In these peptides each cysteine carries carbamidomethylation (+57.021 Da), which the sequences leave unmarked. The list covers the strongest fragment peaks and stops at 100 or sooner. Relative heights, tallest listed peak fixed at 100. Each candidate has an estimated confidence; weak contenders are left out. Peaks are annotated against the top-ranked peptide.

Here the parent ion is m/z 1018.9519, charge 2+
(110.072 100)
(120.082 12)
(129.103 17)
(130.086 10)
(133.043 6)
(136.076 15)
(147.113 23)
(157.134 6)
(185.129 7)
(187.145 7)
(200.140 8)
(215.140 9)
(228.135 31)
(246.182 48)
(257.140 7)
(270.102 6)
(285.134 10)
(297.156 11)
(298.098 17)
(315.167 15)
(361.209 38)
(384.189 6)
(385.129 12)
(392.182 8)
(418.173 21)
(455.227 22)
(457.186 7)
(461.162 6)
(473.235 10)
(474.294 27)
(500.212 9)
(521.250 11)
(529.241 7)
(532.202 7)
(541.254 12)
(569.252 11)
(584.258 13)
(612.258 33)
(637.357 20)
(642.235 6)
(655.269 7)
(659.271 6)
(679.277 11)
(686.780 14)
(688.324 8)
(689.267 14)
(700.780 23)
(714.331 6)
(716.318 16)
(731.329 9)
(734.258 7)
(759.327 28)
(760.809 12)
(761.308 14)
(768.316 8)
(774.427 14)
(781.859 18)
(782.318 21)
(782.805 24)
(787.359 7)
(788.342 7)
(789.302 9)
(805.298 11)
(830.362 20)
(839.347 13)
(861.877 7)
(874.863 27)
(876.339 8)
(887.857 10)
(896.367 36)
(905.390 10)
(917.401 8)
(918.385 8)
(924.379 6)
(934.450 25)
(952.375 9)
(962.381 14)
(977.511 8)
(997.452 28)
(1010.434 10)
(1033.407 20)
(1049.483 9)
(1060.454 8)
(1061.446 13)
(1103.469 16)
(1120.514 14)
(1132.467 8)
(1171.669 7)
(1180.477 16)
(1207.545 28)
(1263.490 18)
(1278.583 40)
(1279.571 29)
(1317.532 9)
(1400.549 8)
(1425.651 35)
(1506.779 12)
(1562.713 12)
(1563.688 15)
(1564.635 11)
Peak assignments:
| m/z | ion |
|---|---|
| 147.113 | y1 +K |
| 246.182 | y2 +V |
| 361.209 | y3 +D |
| 474.294 | y4 +I |
| 637.357 | y5 +Y |
| 934.450 | y7 +CH |
| 1049.483 | y8 +D |
| 1120.514 | y9 +A |
| 1207.545 | y10 +S |
| 1278.583 | y11 +A |
| 1425.651 | y12 +F |
| 1562.713 | y13 +H |
| 781.859 | y13++ |
| 861.877 | y14++ +C |
| 905.390 | y15++ +S |
| 228.135 | b2 +(carb)-AI |
| 315.167 | b3 +S |
| 612.258 | b5 +CH |
| 759.327 | b6 +F |
| 830.362 | b7 +A |
| 917.401 | b8 +S |
| 1103.469 | b10 +AD |
| 1263.490 | b11 +C |
| 1400.549 | b12 +H |
| 700.780 | b12++ |
| 782.318 | b13++ +Y |
| 896.367 | b15++ +ID |
| 129.103 | y1-H2O |
| 130.086 | y1-NH3 |
| 297.156 | b3-H2O |
| 457.186 | b4-H2O |
| 200.140 | a2 |
| 731.329 | a6 |
| 1010.434 | precursor-NH3++ |
| 257.140 | int HF-CO |
| 270.102 | int CH-CO |
| 285.134 | int HF |
| 298.098 | int CH |
| 385.129 | int SCH |
| 392.182 | int YID |
| 461.162 | int CHY |
| 529.241 | int HYID |
| 532.202 | int SCHF |
| 110.072 | Imm-H |
| 120.082 | Imm-F |
| 133.043 | Imm-C(cam) |
| 136.076 | Imm-Y |
ID: (carb)-AISCHFASADCHYIDVK
Certainty: 99%
Next best: nothing close
Modified residues: carbamylation on the N-terminus
Calculated monoisotopic mass: 2035.8880 Da
Mass error: +0.6 ppm
Matched intensity: 59%
Backbone bonds with an ion: 15 of 16
From protein: Phytanoyl-CoA dioxygenase, peroxisomal (PHYH, O14832)
Protein's organism: Homo sapiens

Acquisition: The biological source of the sample is Homo sapiens. Sample details: material: liver tissue; method: LC-MS/MS, Q Exactive HF. Digest: trypsin. Ions fragmented via HCD.